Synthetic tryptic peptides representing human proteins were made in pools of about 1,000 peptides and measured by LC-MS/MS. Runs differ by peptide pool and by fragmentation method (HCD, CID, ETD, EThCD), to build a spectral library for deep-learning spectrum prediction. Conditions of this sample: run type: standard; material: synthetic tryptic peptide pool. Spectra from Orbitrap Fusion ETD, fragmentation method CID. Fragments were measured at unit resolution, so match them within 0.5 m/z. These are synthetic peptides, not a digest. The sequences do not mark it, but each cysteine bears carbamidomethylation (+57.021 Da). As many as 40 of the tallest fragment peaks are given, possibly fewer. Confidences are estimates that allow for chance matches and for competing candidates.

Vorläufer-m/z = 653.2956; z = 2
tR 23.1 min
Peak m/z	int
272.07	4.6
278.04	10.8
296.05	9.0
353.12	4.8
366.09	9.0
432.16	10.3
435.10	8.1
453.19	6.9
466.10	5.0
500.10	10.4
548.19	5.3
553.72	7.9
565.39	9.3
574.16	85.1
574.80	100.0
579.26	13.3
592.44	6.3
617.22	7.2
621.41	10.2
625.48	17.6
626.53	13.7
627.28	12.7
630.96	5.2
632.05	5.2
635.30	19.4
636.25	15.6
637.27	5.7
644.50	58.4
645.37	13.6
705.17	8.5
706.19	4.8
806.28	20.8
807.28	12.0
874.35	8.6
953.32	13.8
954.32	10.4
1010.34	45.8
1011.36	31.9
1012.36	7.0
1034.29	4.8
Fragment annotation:
574.16 y9 2+
644.50 precursor-H2O 2+
1010.34 y8
1011.36 y8 13C
806.28 y6
953.32 y7
807.28 y6 13C
278.04 b3-H2O
500.10 b5
954.32 y7 13C
432.16 y3
296.05 b3
874.35 b8
705.17 y5
1034.29 b9
706.19 y5 13C
272.07 y2
Ranking:
  SAHGFTCICPR | 99%
PTMs: only the fixed ones
Chemical formula: C54H84N18O16S2
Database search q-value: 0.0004
Stretches of unproven order: S1-A2, C7-I8, P10-R11